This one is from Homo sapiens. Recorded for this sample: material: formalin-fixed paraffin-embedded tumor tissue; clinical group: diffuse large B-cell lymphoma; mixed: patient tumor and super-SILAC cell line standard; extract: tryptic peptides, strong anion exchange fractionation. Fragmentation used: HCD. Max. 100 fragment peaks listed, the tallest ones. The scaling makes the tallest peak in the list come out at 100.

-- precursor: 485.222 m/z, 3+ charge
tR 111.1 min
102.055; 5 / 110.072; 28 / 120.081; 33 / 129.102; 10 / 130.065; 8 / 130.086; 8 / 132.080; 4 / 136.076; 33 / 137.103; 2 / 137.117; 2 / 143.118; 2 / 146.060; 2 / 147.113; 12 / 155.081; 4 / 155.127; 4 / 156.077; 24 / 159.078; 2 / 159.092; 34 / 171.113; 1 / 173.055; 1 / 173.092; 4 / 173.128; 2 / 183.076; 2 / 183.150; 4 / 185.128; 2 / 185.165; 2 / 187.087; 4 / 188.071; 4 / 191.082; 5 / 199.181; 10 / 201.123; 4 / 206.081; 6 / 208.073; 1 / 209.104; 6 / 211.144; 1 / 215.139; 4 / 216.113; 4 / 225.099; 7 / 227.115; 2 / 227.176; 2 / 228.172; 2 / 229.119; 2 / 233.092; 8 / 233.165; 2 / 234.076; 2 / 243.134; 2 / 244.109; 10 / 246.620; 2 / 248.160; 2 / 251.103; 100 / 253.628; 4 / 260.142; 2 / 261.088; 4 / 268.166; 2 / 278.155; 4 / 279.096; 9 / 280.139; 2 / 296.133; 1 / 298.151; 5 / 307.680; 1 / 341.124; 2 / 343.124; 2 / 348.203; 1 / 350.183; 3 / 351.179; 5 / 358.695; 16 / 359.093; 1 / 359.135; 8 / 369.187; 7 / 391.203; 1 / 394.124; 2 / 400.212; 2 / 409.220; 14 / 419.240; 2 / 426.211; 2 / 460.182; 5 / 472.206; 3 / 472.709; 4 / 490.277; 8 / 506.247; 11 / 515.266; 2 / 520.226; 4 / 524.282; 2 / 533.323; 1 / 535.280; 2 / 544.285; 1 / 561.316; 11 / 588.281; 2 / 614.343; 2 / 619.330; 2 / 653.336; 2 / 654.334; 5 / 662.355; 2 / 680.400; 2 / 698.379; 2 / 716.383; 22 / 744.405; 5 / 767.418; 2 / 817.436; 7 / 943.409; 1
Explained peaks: {"y1 +H": 156.077, "y2 +A": 227.115, "y3 +A": 298.151, "y4 +A": 369.187, "y5 +H": 506.247, "y5^2": 253.628, "y6 +L": 619.330, "y7 +P": 716.383, "y7^2": 358.695, "y8 +T": 817.436, "y8^2": 409.220, "y11^2 +DGW": 588.281, "b2 +DY": 279.096, "b3 +D": 394.124, "y2-H2O": 209.104, "y3-H2O": 280.139, "y4-H2O": 351.179, "y8-H2O^2": 400.212, "b2-H2O": 261.088, "a2": 251.103, "internal-DG": 173.055, "internal-PL-CO": 183.150, "internal-PL": 211.144, "internal-GW-CO": 216.113, "internal-GW": 244.109, "internal-PLH": 348.203, "internal-DGW": 359.135, "internal-PLHA": 419.240, "internal-DGWT": 460.182, "internal-PLHAA": 490.277, "internal-PLHAAA": 561.316, "immonium H": 110.072, "immonium Y": 136.076, "immonium W": 159.092}
Possible identities:
1. DYDGWTPLHAAAH | 99%
Mods: none
Formula: C66H88N18O20
Calculated monoisotopic mass: 1452.6422 Da
Share of listed intensity explained: 62%
Backbone bonds with an ion: 10 of 12